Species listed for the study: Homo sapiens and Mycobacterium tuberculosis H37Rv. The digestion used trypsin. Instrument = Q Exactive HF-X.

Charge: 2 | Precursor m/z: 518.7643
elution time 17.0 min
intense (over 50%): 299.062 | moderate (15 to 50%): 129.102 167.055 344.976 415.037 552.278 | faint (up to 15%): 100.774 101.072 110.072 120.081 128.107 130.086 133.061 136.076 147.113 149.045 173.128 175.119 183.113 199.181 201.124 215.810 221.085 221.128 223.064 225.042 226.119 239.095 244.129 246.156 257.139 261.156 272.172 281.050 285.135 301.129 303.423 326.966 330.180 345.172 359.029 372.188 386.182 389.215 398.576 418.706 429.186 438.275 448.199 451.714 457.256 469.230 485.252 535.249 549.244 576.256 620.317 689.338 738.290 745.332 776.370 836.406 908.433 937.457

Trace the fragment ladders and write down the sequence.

A precursor at m/z 518.7643 with charge 2+ means a neutral mass of 1035.514 Da.

Take water plus a proton (19.018) as the start and read the y series from the C-terminus:
y1 147.113: +128.095 = K
y2 261.156: +114.043 = N
y3 389.215: +128.059 = Q
y4 552.278: +163.063 = Y
y5 689.338: +137.060 = H
y6 836.406: +147.068 = F
y7 937.457: +101.051 = T
MH+ minus the last y ion: 99.06 = V

b ladder as read from the N-terminus, with a proton (1.007) as the base:
b2 201.124: +200.117 = maybe L/I + S, or T + V; order not shown
b4 485.252: +284.128 = maybe F + H; order not shown
b6 776.370: +291.118 = maybe Q + Y; order not shown
From: last b ion; to: whole peptide (MH+ - H2O); difference: 242.14 = maybe E + L/I, or K + N; order not shown

The peptide in the match is VTFHYQNK, at 1035.514 Da by calculation.

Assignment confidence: very strong
Peaks accounted for:
129.102: y1-H2O+
552.278: y4+
173.128: a2+
120.081: imm. F
345.172: y5++
689.338: y5+
110.072: imm. H
201.124: b2+
418.706: y6++
469.230: y7++
836.406: y6+
261.156: y2+
147.113: y1+
386.182: int. TFH
130.086: y1-NH3+
136.076: imm. Y
183.113: b2-H2O+
389.215: y3+
372.188: y3-NH3+
937.457: y7+
457.256: a4+
485.252: b4+
429.186: int. HYQ
101.072: imm. Q
535.249: y4-NH3+
448.199: int. FHY
330.180: b3-H2O+
549.244: int. TFHY
244.129: y2-NH3+
576.256: int. FHYQ
776.370: b6+